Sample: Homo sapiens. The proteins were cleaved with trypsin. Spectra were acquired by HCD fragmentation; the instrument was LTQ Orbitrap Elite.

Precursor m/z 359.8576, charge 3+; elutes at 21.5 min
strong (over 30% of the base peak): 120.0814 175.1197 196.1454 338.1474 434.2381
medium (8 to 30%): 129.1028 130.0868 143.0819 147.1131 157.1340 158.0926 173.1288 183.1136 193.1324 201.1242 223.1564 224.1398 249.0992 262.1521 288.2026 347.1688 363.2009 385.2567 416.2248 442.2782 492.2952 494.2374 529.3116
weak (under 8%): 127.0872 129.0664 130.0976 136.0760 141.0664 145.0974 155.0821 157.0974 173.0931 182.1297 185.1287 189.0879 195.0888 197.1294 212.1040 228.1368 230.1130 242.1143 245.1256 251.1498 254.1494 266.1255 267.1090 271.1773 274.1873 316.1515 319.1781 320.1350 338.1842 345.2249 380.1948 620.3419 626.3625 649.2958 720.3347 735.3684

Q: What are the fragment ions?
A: 175.12 -> y1, 262.15 -> y2, 363.20 -> y3, 434.24 -> y4, 620.34 -> y6, 735.37 -> y7, 143.08 -> b2, 230.11 -> b3, 158.09 -> y1-NH3, 245.13 -> y2-NH3, 416.22 -> y4-H2O, 212.10 -> b3-H2O, 316.15 -> int. SLD

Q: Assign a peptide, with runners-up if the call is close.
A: AASLDSVATSR, 99%

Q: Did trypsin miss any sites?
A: No missed cleavages.

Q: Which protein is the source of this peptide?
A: Angiomotin-like protein 2 (AMOTL2, Q9Y2J4), residues 757 to 767.